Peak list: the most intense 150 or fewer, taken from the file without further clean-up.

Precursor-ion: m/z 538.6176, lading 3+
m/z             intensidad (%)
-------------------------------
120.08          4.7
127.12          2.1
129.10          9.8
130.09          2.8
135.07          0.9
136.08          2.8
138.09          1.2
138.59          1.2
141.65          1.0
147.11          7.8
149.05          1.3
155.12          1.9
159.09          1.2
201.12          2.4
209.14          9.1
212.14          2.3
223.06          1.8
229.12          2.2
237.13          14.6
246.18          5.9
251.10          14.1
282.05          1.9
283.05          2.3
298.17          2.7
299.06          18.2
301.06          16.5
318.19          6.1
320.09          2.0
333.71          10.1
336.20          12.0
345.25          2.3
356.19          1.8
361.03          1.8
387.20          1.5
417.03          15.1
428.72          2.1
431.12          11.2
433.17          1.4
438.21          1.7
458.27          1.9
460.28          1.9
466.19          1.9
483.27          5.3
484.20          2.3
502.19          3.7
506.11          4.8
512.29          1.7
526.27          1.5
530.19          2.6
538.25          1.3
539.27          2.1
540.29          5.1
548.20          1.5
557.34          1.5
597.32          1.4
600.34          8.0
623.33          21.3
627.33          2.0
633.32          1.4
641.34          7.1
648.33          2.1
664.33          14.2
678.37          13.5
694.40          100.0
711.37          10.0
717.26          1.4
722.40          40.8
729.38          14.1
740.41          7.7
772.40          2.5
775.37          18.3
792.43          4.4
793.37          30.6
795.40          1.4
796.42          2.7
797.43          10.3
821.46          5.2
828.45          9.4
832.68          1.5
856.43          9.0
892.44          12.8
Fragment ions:
120.08 Imm-F
129.10 y1-H2O
130.09 y1-NH3
147.11 y1
209.14 a2
237.13 b2
246.18 y2
318.19 b3-H2O
320.09 int GM(+15.99)D
336.20 b3
345.25 y3
387.20 int VFGT(-18.01)
433.17 int VEGM(+15.99)
483.27 b4
540.29 b5
600.34 y6-CH4SO
623.33 b6
664.33 y6
694.40 a7
722.40 b7
729.38 y7-CH4SO
775.37 y7-H2O
793.37 y7
821.46 b8
828.45 y8-CH4SO
892.44 y8
Proposed peptide: HVVFGT(-18.01)VVEGM(+15.99)DVVK
ID confidence: low
Could also be: HVVFGTVVE(-18.01)GM(+15.99)DVVK (very low)
Observed mass: 1612.831 Da

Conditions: The study covers Spodoptera frugiperda and Trichoplusia ni. Sample details: strain: High Five; material: cells; extract: tryptic peptides, high pH reversed-phase prefractionated; method: MaxQuant Andromeda peak list, HCD FTMS. enzyme=trypsin. The software merged each recognised isotope cluster into one peak at charge 1.